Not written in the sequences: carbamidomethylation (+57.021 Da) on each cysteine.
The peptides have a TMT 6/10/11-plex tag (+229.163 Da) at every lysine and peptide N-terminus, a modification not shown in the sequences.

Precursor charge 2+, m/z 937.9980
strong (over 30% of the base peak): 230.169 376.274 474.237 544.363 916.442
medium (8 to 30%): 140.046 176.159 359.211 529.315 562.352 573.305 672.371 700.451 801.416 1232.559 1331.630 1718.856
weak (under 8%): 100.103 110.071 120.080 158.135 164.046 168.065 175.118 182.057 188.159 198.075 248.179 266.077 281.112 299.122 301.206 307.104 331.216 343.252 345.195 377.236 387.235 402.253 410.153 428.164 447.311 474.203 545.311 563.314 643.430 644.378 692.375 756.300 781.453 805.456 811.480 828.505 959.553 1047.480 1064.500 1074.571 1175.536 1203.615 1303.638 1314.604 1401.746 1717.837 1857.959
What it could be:
1. EDVVEDMQGVPAK: 0.99
Calculated mass: 1873.9861 Da; Matched intensity: 71%; Bonds covered: 12 of 12; Protein: Death domain-containing protein (NEMVEDRAFT_v1g237924, A7RFT1); Protein positions: 486-498; Taxon: Nematostella vectensis; Stretches of unproven order: none
Fragment annotation:
m/z 544.363: y3
m/z 230.169: whole tag
m/z 474.237: b2
m/z 376.274: y1
m/z 916.442: b6
m/z 573.305: b3
m/z 1232.559: b9
m/z 672.371: b4
m/z 359.211: b1
m/z 1331.630: b10
m/z 801.416: b5
m/z 700.451: y5
m/z 1175.536: b8
m/z 959.553: y7
m/z 1047.480: b7
m/z 692.375: y11-H2O 2+
m/z 331.216: a1
m/z 643.430: y4
m/z 1074.571: y8
m/z 1303.638: a10
m/z 545.311: a3
m/z 811.480: y6-NH3
m/z 447.311: y2
m/z 828.505: y6
m/z 1203.615: y9
m/z 644.378: a4
m/z 1401.746: y11
m/z 1314.604: b10-NH3

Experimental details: The sample under study is from Nematostella vectensis. Conditions of this sample: material: decellularized mesoglea (extracellular matrix). Cleavage enzyme: trypsin. The data come from Q Exactive.